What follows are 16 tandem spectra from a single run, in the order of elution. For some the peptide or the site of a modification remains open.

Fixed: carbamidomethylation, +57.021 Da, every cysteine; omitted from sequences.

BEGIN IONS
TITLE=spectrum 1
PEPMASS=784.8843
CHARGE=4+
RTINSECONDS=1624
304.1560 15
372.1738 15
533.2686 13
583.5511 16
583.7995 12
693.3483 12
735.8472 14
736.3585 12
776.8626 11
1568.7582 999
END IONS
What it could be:
1) FSVGFASTLGQLLSCNHIYNQYIFIED (prob. 0.40)
What each peak is:
b15 1568.7582

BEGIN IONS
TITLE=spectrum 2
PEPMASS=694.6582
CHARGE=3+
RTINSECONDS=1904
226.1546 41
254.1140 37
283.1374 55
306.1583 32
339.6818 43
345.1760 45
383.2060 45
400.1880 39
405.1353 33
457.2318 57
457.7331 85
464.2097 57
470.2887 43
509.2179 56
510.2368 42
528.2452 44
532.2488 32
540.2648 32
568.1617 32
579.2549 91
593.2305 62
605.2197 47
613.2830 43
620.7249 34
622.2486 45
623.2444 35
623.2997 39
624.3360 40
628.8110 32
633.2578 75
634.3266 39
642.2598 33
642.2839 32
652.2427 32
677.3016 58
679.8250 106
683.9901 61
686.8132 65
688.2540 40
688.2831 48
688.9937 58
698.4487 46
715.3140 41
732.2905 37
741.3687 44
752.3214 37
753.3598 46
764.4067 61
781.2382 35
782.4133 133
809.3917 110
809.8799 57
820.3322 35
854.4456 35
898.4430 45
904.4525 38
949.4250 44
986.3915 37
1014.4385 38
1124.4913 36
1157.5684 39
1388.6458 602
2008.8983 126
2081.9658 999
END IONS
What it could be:
1) GKDYNFTVEN(+0.98)MSAHDKPK (prob. 0.50)
2) GKDYN(+0.98)FTVENMSAHDKPK (prob. 0.25)
The peaks do not settle the modification site.
What each peak is under the best match:
y2-H2O 226.1546
b3-H2O 283.1374
y6-NH3++ 339.6818
y8++ 457.2318
b4 464.2097
y10++ 579.2549
y5 624.3360
y11++ 628.8110
b11-NH3++ 642.2598
prec-NH3+++ 688.9937
y7-H2O 764.4067
y7 782.4133
y14++ 809.8799
prec 2081.9658

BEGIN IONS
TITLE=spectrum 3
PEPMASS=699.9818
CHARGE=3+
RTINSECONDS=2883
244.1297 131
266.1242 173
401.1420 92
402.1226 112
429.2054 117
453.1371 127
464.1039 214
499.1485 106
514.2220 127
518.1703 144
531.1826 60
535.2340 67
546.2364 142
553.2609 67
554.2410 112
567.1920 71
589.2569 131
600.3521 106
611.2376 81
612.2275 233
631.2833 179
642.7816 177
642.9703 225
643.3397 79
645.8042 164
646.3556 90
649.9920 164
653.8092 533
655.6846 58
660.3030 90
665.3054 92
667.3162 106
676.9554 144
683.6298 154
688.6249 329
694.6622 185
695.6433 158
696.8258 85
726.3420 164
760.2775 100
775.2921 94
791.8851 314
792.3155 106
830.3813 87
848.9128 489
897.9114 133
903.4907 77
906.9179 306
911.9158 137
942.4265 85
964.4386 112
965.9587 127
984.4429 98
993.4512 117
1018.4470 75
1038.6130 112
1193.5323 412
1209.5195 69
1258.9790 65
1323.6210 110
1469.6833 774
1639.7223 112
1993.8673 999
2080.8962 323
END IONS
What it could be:
1) DGNN(+0.98)NLYINHQFNYENK (prob. 0.50)
2) DGN(+0.98)NNLYINHQFNYENK (prob. 0.45)
The peaks do not settle the modification site.
What each peak is under the best match:
y2-NH3 244.1297
internal GNN(+0.98)N 401.1420
b4 402.1226
b5-NH3 499.1485
y4 553.2609
b6-H2O 611.2376
b6-NH3 612.2275
b11++ 642.7816
y10++ 653.8092
y5 667.3162
y11-H2O++ 726.3420
b7-NH3 775.2921
y12++ 791.8851
b7 792.3155
y13++ 848.9128
y14-NH3++ 897.9114
y7 942.4265
y9 1193.5323
y11 1469.6833

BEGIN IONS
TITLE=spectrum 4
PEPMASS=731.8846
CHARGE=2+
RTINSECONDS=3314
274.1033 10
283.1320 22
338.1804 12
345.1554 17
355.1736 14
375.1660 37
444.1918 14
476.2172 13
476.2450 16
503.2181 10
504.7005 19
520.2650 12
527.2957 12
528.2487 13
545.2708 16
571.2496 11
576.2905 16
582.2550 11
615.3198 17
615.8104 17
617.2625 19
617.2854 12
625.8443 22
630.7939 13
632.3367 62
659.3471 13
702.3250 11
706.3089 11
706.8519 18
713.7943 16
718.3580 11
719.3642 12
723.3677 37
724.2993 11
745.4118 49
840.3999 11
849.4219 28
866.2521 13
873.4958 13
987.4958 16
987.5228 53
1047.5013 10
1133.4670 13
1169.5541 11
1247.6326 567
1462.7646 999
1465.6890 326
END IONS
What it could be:
1) SKPYNQISEQLR (prob. 0.99)
Precursor error: -2.0 ppm
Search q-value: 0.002
Stretches of unproven order: S1-K2, P3-Y4, S8-E9, Q10-R12
What each peak is:
internal PYN 375.1660
b4 476.2450
y4-H2O 527.2957
y5-NH3 615.3198
y10-NH3++ 615.8104
y5 632.3367
b6 718.3580
prec-NH3++ 723.3677
y6 745.4118
y7 873.4958
y8 987.5228
b9 1047.5013
y10 1247.6326
prec 1462.7646

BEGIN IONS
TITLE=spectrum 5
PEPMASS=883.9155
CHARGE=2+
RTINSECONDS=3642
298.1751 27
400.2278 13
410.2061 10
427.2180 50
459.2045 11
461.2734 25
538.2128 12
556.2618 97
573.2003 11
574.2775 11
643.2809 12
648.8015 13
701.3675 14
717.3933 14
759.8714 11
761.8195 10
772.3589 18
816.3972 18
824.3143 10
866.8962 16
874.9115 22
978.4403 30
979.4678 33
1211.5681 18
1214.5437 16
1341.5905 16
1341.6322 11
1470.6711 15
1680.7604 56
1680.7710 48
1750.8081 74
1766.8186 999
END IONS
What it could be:
1) SPIEESFYD(-18.01)NAANLSK (prob. 0.25)
2) SPIEES(-18.01)FYDNAANLSK (prob. 0.15)
The peaks do not settle the modification site.
What each peak is under the best match:
b3 298.1751
b4 427.2180
y4 461.2734
b5 556.2618
y7 717.3933
b7-H2O 772.3589
prec-H2O++ 874.9115
y11 1211.5681
prec 1766.8186

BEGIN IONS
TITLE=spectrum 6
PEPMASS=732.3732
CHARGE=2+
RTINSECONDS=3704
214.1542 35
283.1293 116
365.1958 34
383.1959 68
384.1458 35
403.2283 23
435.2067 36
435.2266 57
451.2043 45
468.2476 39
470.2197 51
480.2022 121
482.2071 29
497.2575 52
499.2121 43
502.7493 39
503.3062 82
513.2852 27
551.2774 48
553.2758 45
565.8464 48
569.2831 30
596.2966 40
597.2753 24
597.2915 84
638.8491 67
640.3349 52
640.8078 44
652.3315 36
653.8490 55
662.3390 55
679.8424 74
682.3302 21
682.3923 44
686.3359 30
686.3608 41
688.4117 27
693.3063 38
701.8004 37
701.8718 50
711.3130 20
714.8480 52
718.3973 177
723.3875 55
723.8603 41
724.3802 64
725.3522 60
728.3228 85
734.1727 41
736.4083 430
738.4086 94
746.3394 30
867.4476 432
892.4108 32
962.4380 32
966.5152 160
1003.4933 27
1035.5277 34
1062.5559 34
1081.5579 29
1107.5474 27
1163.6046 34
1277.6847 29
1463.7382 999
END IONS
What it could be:
1) DALTN(-17.03)VMPHVEVR (prob. 0.45)
What each peak is:
b4-H2O 383.1959
y3 403.2283
b5-H2O 480.2022
b6 597.2915
y6-H2O 718.3973
prec-NH3++ 723.8603
b7 728.3228
y6 736.4083
y7 867.4476
b9 962.4380
y8 966.5152

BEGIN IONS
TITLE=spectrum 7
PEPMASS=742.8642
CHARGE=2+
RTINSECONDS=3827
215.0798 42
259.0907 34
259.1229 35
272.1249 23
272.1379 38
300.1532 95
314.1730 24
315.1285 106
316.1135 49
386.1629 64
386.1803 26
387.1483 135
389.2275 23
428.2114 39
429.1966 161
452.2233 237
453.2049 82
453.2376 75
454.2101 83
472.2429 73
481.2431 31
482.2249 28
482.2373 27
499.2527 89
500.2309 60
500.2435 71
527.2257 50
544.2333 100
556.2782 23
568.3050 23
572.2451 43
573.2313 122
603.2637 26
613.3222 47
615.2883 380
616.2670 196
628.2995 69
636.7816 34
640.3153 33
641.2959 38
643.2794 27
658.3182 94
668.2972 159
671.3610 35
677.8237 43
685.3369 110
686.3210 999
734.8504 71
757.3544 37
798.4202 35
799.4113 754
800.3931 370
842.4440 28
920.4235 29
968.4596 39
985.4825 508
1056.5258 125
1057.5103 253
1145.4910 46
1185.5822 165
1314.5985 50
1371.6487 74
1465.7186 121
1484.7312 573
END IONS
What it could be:
1) IGEQ(+0.98)AWIAYYNR (prob. 0.95)
Precursor error: +2.9 ppm
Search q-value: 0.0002
Stretches of unproven order: Y10-R12
What each peak is:
internal EQ(+0.98) 259.0907
y2-NH3 272.1379
b3 300.1532
internal GEQ(+0.98) 316.1135
internal GEQ(+0.98)A 387.1483
b4 429.1966
y3 452.2233
a5 472.2429
b5-H2O 482.2249
b5 500.2309
y4 615.2883
a6 658.3182
b6-H2O 668.2972
b6 686.3210
b7 799.4113
y7-NH3 968.4596
y7 985.4825
y8 1056.5258
y9 1185.5822
y10 1314.5985
y11 1371.6487

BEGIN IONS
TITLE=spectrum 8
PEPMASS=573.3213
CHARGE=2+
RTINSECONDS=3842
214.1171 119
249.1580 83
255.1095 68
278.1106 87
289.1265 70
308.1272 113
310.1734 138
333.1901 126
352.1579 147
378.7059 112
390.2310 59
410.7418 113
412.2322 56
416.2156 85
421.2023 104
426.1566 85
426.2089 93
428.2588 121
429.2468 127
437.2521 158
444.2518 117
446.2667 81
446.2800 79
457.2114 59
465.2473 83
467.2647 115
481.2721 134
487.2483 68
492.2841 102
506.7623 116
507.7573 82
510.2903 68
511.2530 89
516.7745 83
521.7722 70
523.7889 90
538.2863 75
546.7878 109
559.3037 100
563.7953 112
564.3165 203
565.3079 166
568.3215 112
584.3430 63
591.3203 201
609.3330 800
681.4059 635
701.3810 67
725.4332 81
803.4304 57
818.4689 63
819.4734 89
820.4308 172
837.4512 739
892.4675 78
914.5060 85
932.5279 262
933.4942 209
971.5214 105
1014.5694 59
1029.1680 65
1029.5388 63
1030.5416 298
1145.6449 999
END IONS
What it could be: not identified

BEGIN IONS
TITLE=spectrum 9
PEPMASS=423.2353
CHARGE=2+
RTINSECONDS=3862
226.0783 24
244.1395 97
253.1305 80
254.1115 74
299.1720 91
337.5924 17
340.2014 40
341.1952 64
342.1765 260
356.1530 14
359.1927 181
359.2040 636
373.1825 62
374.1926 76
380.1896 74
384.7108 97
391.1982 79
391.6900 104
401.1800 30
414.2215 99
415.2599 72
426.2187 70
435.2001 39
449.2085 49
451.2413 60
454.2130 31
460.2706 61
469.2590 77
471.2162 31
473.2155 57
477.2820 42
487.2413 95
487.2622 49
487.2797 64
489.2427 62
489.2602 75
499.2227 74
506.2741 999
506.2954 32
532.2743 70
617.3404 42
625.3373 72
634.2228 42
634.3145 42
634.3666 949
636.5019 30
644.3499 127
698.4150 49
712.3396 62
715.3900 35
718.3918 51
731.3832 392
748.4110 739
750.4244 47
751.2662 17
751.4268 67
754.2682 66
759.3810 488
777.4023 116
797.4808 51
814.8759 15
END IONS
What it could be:
1) PNKFPSR (prob. 0.95)
Precursor error: +0.6 ppm
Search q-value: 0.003
Stretches of unproven order: P5-R7
What each peak is:
b4++ 244.1395
b3 340.2014
y3-H2O 341.1952
y3-NH3 342.1765
y3 359.2040
b4-H2O 469.2590
b4 487.2622
y4-NH3 489.2427
y4 506.2741
y5-NH3 617.3404
y5 634.3666
y6-NH3 731.3832
y6 748.4110

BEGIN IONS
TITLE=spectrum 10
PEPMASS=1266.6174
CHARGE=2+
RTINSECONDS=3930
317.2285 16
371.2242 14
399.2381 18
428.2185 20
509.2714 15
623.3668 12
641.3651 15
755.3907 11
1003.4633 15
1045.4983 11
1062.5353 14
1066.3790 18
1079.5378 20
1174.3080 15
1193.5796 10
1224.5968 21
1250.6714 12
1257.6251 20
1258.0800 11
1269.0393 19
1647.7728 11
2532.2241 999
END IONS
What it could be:
1) ELQGVLDNNIQN(+0.98)GGEYQINDGIK (prob. 0.40)
2) ELQGVLDN(+0.98)NIQNGGEYQINDGIK (prob. 0.05)
3) ELQGVLDNN(+0.98)IQNGGEYQINDGIK (prob. 0.05)
The peaks do not settle the modification site.
What each peak is under the best match:
b4 428.2185
b5-H2O 509.2714
y6-H2O 641.3651
b7 755.3907
y18++ 1003.4633
y9 1079.5378
y11 1193.5796
prec-H2O++ 1257.6251
prec-NH3++ 1258.0800
prec 2532.2241

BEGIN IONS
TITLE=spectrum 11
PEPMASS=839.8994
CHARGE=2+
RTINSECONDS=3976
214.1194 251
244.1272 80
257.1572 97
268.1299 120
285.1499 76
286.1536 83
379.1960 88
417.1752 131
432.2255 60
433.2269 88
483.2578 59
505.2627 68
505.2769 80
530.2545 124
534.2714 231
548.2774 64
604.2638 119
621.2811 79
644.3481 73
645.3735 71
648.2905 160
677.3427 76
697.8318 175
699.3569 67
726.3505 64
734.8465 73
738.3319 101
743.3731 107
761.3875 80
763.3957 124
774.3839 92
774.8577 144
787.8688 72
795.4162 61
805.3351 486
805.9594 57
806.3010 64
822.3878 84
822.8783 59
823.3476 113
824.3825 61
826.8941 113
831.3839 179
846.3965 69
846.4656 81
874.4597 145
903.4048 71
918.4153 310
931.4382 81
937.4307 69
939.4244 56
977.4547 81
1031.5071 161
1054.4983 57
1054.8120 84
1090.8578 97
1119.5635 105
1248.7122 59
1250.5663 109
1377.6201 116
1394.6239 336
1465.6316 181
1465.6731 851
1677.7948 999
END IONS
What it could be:
1) NVAFTDILS(-18.01)DGSSENK (prob. 0.20)
2) NVAFTDILSD(-18.01)GSSENK (prob. 0.15)
The peaks do not settle the modification site.
What each peak is under the best match:
b2 214.1194
y2-NH3 244.1272
a3 257.1572
b3-NH3 268.1299
b4 432.2255
y6-NH3 604.2638
y6 621.2811
b6 648.2905
y13++ 697.8318
b7-H2O 743.3731
b7 761.3875
y8 805.3351
prec-NH3++ 831.3839
b8 874.4597
y9 918.4153
y10 1031.5071
y13-NH3 1377.6201
y13 1394.6239
y14 1465.6731

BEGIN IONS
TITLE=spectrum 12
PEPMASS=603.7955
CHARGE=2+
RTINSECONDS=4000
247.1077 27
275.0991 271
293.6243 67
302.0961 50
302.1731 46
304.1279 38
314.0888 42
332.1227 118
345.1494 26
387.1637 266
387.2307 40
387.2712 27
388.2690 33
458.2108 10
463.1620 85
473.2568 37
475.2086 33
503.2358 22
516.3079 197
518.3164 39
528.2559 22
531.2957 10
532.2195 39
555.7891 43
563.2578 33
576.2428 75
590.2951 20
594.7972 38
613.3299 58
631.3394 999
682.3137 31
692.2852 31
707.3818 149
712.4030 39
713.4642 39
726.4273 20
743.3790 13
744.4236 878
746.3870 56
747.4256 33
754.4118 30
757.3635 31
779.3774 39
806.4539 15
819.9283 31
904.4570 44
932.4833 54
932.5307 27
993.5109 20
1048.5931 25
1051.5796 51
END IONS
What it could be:
1) (-18.01)-EYGMIDEVLR (prob. 0.75)
What each peak is:
a2 247.1077
b2 275.0991
a3 304.1279
b3 332.1227
y3 387.2712
b4 463.1620
y4 516.3079
b5 576.2428
prec-H2O++ 594.7972
y5-H2O 613.3299
y5 631.3394
y6 744.4236
y8 932.4833

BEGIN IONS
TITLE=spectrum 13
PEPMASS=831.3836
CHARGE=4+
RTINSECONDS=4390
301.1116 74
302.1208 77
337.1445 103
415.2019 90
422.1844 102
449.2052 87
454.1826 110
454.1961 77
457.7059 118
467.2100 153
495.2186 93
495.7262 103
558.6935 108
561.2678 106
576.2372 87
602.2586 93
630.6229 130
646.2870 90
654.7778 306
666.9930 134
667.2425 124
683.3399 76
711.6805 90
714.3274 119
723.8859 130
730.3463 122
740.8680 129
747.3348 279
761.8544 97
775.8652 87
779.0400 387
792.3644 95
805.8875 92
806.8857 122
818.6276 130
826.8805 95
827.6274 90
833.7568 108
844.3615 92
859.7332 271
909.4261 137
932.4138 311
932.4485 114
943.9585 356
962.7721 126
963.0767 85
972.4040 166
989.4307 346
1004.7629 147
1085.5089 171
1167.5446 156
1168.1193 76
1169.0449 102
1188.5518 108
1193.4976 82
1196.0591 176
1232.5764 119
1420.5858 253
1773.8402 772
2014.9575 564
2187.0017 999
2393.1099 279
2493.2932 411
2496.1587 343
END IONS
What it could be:
1) QN(+0.98)GLGEFNAGFGDQLYMVEERPADNHLDGK (prob. 0.90)
Precursor error: +1.7 ppm
Stretches of unproven order: Q1-G3, L4-F7, N8-A9, G12-D13, M17-D24, N25-K30
What each peak is:
b3 301.1116
b5-NH3 454.1961
y6 683.3399
b7 747.3348
y14++ 805.8875
prec-H2O++++ 826.8805
b8-NH3 844.3615
b9 932.4138
y16++ 943.9585
b10-NH3 972.4040
b10 989.4307
y19-NH3++ 1085.5089
y20++ 1167.5446
y21++ 1196.0591
y15 1773.8402
y17 2014.9575
y19 2187.0017

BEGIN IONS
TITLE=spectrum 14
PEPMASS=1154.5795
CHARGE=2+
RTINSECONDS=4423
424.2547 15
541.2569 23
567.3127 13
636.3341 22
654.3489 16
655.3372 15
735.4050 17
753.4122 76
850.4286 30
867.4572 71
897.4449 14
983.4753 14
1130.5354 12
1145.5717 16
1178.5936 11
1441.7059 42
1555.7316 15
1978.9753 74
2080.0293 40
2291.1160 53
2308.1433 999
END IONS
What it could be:
1) IDTPNIVNPDVFSSQNYGSLK (prob. 0.90)
Precursor error: +2.7 ppm
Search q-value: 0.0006
Stretches of unproven order: I1-D2, P4-N5, P9-V11, S13-N16, Y17-K21
What each peak is:
internal PNIV 424.2547
b5 541.2569
y5 567.3127
b6-H2O 636.3341
b6 654.3489
b7-H2O 735.4050
b7 753.4122
b8-NH3 850.4286
b8 867.4572
y9 983.4753
y10 1130.5354
prec-H2O++ 1145.5717
b11 1178.5936
y13 1441.7059
y14 1555.7316
y18 1978.9753
y19 2080.0293
prec 2308.1433

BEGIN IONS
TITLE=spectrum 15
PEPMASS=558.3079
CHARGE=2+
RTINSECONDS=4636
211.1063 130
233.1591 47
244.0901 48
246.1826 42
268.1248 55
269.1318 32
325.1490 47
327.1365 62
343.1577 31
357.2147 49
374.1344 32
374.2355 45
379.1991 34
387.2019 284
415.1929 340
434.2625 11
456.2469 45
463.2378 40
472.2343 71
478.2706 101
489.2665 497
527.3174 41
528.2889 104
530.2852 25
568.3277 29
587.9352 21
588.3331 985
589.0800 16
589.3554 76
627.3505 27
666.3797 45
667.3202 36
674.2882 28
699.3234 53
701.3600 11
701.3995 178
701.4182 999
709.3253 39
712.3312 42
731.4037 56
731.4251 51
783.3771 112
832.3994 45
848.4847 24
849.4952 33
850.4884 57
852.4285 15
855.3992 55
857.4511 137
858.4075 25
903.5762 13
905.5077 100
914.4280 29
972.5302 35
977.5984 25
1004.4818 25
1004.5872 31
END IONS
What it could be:
1) LN(-17.03)GFLVDQVK (prob. 0.35)
2) IN(-17.03)GFLVDQVK (prob. 0.35)
Leucine and isoleucine cannot be told apart here.
What each peak is under the best match:
b2 211.1063
internal DQ 244.0901
y2 246.1826
b3 268.1248
internal VDQ 343.1577
y3-NH3 357.2147
y3 374.2355
a4 387.2019
b4 415.1929
internal LVDQ 456.2469
y4-NH3 472.2343
y4 489.2665
b5 528.2889
y5 588.3331
b6 627.3505
y6 701.4182
y7 848.4847
b8-H2O 852.4285
y8 905.5077

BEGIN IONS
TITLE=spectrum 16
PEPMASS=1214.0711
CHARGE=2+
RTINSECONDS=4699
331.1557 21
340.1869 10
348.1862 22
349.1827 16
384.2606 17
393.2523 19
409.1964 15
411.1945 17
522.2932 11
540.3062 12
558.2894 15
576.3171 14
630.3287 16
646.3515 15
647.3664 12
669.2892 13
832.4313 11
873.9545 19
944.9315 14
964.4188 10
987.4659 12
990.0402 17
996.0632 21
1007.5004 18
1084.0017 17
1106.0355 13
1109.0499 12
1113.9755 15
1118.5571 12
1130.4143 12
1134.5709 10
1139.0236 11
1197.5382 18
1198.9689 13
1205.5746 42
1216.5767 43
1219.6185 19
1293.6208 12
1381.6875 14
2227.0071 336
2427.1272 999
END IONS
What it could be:
1) SLPLENGFEFTNMN(+0.98)WAQVSNK (prob. 0.30)
2) SLPLENGFEFTN(+0.98)MNWAQVSNK (prob. 0.25)
3) SLPLEN(+0.98)GFEFTNMNWAQVSNK (prob. 0.25)
The peaks do not settle the modification site.
What each peak is under the best match:
y3-NH3 331.1557
internal PLE 340.1869
y3 348.1862
b4-H2O 393.2523
b5-H2O 522.2932
b5 540.3062
y5-NH3 558.2894
y6 646.3515
y7 832.4313
b9 987.4659
y19 2227.0071
prec 2427.1272

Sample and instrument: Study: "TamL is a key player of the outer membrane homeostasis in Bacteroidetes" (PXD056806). The sample was prepared from Flavobacterium johnsoniae. The study asks what the TamA-like lipoprotein TamL does in the Bacteroidota Flavobacterium johnsoniae, using an IPTG-controlled TamL depletion strain. Cells were grown with IPTG (TamL expressed) or without it (TamL depleted), and outer membrane fractions and outer membrane vesicles were compared by label-free proteomics, with lipidomics and pull-downs as further analyses. The proteins had been digested by trypsin. MS instrument: timsTOF Pro.